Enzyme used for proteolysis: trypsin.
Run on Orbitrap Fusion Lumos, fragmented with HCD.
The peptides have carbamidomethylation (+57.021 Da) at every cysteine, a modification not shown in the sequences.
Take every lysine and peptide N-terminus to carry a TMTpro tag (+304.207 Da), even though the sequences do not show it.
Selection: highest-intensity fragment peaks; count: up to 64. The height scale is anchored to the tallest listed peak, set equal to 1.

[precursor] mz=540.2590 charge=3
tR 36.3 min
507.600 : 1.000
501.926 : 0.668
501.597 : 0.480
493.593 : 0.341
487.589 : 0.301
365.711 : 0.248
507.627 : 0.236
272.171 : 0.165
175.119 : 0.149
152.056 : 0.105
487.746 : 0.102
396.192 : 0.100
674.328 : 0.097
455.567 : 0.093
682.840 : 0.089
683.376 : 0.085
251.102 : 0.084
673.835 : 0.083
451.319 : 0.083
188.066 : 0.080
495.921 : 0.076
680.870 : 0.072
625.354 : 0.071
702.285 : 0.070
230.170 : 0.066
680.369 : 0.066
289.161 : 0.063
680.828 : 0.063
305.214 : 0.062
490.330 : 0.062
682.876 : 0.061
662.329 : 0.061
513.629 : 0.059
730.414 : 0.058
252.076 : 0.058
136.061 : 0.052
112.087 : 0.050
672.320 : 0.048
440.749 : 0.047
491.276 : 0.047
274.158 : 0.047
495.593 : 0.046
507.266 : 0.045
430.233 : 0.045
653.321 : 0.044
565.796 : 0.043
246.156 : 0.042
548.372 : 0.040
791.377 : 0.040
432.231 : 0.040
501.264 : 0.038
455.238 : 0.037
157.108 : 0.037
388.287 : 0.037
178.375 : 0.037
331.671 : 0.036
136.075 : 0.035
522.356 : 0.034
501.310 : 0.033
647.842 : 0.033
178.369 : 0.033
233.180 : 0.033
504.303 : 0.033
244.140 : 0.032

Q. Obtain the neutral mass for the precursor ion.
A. Mass (neutral) 1617.755 Da, computed as (m/z − 1.00728) × 3.

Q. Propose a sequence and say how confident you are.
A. RGPDEDRFS[Phospho]R, high, 99%

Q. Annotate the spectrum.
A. 112.087 (immonium R-NH3); 157.108 (y1-H2O); 175.119 (y1); 244.140 (y2-H3PO4); 274.158 (y4-H3PO4 2+); 305.214 (intact tag); 331.671 (y5-H3PO4 2+); 365.711 (b4 2+); 396.192 (y6-H3PO4 2+); 430.233 (b5 2+); 487.746 (b6 2+); 501.310 (b2-NH3); 507.600 (p-H3PO4 3+); 565.796 (b7 2+); 662.329 (y5-H3PO4); 673.835 (b9-H3PO4 2+); 730.414 (b4); 791.377 (y6-H3PO4)

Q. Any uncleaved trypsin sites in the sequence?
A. 2, on the C-terminal side of R1 and R7.

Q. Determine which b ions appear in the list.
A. b4, b5, b6 and b7.

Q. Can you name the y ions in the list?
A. y1.

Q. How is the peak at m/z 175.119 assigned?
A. You are looking at y1 at m/z 175.119, which corresponds to the last residue (R), charge 1+.